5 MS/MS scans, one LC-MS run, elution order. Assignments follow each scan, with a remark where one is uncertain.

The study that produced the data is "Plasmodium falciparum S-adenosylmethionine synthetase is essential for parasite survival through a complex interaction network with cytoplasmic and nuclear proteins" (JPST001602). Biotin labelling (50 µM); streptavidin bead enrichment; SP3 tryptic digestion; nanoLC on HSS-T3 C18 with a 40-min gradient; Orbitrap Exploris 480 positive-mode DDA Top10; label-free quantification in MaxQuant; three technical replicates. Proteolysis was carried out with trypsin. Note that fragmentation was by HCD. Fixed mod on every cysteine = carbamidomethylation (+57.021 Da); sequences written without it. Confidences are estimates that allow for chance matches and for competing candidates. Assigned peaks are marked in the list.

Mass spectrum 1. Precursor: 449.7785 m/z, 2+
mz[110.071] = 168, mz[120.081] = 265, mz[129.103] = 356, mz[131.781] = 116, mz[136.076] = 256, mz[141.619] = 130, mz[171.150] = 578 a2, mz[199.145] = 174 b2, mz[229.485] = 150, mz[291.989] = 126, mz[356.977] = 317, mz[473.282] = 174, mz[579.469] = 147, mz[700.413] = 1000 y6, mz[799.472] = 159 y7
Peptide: VVAVNQIR (weak)
Neutral mass: 897.542 Da

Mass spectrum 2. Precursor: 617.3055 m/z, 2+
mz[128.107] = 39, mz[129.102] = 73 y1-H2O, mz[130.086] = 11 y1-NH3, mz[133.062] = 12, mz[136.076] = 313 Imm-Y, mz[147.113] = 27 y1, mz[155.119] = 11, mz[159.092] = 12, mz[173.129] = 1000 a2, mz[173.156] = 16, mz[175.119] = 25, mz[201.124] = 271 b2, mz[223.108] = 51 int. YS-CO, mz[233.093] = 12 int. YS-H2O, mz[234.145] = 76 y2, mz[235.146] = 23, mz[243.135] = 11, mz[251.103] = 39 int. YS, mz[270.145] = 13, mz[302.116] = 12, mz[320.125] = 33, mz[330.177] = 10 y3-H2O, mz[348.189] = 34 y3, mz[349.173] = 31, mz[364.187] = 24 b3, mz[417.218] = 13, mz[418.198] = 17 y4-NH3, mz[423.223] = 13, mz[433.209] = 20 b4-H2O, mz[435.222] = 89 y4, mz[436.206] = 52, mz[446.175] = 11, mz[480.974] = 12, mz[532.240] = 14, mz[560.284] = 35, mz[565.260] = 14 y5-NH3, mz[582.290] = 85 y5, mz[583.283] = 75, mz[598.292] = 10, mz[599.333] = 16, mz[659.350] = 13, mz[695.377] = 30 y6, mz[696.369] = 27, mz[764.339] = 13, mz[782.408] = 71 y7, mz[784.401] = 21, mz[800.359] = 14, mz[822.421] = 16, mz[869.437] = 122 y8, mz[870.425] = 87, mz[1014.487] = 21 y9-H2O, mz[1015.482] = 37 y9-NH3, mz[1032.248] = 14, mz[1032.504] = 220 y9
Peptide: TVYSSIFSNSK isolated at M+1 (strong)
Cleavages seen: 9 of 10 | Neutral mass: 1232.596 Da (M+1 peak)

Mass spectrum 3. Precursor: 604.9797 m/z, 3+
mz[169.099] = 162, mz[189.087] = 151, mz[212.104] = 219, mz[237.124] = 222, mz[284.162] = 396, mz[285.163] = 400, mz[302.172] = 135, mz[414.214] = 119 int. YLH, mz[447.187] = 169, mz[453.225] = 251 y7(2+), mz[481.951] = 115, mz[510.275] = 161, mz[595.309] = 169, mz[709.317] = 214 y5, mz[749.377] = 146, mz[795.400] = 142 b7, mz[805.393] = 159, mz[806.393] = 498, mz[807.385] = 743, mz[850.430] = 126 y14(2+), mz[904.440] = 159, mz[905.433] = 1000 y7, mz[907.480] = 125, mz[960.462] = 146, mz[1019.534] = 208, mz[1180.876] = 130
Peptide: LGPNYLHIPVNCPYR (moderate)
Neutral mass: 1811.917 Da

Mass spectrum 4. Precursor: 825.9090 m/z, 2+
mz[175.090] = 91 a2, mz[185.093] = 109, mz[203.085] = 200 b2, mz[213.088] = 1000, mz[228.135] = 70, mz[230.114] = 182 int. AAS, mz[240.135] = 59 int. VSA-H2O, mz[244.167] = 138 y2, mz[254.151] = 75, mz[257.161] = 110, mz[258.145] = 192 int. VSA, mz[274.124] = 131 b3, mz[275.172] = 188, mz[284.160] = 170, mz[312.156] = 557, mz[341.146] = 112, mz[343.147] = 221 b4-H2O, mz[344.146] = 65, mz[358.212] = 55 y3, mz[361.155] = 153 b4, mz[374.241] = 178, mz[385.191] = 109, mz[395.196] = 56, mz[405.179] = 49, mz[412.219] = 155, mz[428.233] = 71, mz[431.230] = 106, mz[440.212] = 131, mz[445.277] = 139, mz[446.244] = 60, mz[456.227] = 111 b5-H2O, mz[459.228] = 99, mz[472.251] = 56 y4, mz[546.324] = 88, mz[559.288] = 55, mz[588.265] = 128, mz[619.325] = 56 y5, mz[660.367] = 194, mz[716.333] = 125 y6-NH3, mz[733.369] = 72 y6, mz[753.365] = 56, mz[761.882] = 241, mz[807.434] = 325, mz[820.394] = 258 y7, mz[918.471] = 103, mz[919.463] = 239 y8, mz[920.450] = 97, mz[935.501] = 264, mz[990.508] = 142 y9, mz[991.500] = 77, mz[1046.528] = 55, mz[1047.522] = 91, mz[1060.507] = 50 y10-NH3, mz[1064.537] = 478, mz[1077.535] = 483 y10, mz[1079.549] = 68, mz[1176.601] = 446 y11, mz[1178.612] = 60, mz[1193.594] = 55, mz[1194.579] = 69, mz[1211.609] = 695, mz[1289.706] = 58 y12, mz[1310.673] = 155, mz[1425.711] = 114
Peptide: MAASIVSAVSNFNNPK isolated at M+1 (strong)
Cleavages seen: 13 of 15 | Neutral mass: 1649.803 Da (M+1 peak)

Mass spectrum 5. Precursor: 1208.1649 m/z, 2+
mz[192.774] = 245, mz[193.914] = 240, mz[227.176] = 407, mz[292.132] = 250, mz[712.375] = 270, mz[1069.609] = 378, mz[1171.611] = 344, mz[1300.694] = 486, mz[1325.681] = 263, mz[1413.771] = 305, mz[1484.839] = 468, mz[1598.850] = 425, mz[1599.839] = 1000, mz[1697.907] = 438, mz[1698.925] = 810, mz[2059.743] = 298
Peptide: unidentified
Neutral mass: 2414.315 Da